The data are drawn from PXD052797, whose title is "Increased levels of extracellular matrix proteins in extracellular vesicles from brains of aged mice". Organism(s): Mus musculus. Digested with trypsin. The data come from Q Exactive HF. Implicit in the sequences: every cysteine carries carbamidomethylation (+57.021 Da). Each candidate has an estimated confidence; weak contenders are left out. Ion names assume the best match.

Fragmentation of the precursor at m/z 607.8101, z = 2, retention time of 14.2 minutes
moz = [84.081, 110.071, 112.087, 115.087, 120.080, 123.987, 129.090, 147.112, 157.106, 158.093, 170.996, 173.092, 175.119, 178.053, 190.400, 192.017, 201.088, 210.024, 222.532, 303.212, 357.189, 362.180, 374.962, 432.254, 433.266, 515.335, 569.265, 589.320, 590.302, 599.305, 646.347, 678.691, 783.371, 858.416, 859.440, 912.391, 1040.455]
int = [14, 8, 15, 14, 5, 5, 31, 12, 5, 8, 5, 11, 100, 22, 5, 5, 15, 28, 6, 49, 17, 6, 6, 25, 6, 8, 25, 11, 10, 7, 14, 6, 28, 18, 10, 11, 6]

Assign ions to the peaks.
175.12 y1, 303.21 y2, 432.25 y3, 646.35 y5, 858.42 y7, 201.09 b2, 357.19 b3, 569.27 b5, 783.37 b7, 912.39 b8, 157.11 y1-18, 158.09 y1-17, 173.09 a2, 599.31 p-17^2, 84.08 immonium K-17, 112.09 immonium R-17

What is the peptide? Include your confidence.
AERPDVDEKR (almost certain, 99%)

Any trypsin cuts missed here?
After K9; 1 in total.